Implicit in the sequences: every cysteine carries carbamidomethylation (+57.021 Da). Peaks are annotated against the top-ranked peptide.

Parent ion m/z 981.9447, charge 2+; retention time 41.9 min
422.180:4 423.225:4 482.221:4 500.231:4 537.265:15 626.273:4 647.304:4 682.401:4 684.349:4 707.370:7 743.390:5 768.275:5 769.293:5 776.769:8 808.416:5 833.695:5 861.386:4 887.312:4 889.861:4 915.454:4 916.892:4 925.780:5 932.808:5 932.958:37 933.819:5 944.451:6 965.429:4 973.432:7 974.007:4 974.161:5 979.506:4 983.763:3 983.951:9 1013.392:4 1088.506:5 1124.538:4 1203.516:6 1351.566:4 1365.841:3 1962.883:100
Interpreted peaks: 423.225 (y3) | 482.221 (b4-H2O) | 500.231 (b4) | 537.265 (y4) | 707.370 (y6) | 808.416 (y7) | 916.892 (y16-NH3^2+) | 932.958 (p-H3PO4^2+) | 973.432 (p-NH3^2+) | 1203.516 (y11) | 1962.883 (p)
Top candidate: LEQELFS[Phospho]GGNTGINFEK (prob. 90%)
Molecular formula: C83H128N21O32P; Calculated mass: 1961.8772 Da; Share of listed intensity explained: 59%; Backbone bonds with an ion: 6 of 16; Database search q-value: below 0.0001; Neutral mass: 1961.875 Da; Residues the ladder does not order: L1-E4, L5-F6, S7-N10, G12-I13, F15-K17

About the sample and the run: The sample analysed here came from Homo sapiens. Sample conditions: strain: HEK293T; material: cell lysate; extract: TiO2 phosphopeptide enrichment. Enzyme used for proteolysis: trypsin.